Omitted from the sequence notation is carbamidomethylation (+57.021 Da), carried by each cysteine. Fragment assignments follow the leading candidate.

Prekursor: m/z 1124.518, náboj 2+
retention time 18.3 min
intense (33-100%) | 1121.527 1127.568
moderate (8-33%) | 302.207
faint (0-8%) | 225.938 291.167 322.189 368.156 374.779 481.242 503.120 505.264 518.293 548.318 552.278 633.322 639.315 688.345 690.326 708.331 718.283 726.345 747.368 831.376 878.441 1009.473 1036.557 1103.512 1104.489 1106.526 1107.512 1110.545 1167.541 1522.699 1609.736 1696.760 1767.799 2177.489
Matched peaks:
b3 368.156
y14 1522.699
y16 1696.760
b4 481.242
b5 552.278
y15 1609.736
y17 1767.799
b7-18 708.331
y5 633.322
y4 505.264
y19^2 1009.473
b6 639.315
b7 726.345
y11 1167.541
Peptide call: TEHLASSPEESTTSSAQTQEK (confidence 90%)
Modified residues: none; Molecular formula: C90H146N26O41; Monoisotopic mass: 2247.0139 Da; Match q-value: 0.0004; From protein: Thiol proteinase inhibitor (KNG1, A0A384D9F9); Residues: 509-529

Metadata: This one is from Ursus arctos arctos. Peptides were generated by digestion with trypsin. Mass spectrometer: Q Exactive HF. Fragmentation method: HCD.